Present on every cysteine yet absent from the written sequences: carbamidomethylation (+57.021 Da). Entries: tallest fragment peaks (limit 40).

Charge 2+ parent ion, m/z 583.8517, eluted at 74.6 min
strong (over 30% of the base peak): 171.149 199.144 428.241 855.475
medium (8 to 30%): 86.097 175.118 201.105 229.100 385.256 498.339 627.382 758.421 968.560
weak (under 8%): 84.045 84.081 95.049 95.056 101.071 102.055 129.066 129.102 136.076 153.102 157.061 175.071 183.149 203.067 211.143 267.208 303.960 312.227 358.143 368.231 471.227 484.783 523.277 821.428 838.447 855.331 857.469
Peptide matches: {"VVLPMELPIR": "secure"}
Chemical formula: C54H95N13O13S
Share of listed intensity explained: 90%
Precursor neutral mass: 1165.689 Da
Order taken from the database: P8-I9
Interpreted peaks: 855.475: y7; 199.144: b2; 428.241: y7++; 171.149: a2; 86.097: imm(L/I); 758.421: y6; 627.382: y5; 968.560: y8; 498.339: y4; 385.256: y3; 201.105: int. PM-CO; 175.118: y1; 229.100: int. PM; 484.783: y8++; 358.143: int. PME; 312.227: b3; 183.149: int. LP-CO; 211.143: int. LP; 368.231: y3-NH3; 471.227: int. LPME; 84.045: imm(E-H2O); 102.055: imm(E); 838.447: y7-NH3

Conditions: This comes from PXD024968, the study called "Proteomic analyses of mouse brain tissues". The analysed material came from Mus musculus. Protein digestion was performed with trypsin. Acquisition: HCD on Q Exactive HF.